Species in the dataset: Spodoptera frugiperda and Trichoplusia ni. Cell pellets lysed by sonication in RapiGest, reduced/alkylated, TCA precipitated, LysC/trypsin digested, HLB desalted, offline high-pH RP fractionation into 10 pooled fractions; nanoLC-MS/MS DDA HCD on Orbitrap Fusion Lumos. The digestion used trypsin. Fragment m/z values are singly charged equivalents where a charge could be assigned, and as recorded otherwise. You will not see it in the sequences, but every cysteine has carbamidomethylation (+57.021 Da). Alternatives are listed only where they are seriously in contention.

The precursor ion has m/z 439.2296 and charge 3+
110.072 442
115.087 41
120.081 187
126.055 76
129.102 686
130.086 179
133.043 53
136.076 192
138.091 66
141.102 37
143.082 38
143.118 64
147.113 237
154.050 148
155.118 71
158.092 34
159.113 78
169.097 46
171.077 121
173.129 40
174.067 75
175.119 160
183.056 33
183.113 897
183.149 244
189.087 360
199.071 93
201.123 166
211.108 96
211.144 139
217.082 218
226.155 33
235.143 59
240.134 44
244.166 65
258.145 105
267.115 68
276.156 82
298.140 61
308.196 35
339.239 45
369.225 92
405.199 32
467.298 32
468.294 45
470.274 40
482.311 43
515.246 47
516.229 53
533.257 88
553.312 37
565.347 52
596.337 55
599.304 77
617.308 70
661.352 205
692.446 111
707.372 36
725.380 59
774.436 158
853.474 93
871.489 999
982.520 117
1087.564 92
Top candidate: EVSEPLKQEEK
Match confidence: 99%
Next best: nothing close
Mods: none; Calculated mass: 1314.6667 Da; Intensity explained: 43%; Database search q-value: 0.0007; Precursor neutral mass: 1314.667 Da
Annotated peaks: 129.10 y(1)-H2O, 130.09 y(1)-NH3, 147.11 y(1), 201.12 a(2), 211.11 b(2)-H2O, 258.15 y(2)-H2O, 276.16 y(2), 298.14 b(3)-H2O, 339.24 PLK internal, 405.20 y(3), 467.30 PLKQ internal, 515.25 y(4)-H2O, 516.23 y(4)-NH3, 533.26 y(4), 596.34 PLKQE internal, 661.35 y(5), 725.38 PLKQEE internal, 774.44 y(6), 853.47 y(7)-H2O, 871.49 y(7), 982.52 y(8)-H2O, 1087.56 y(9)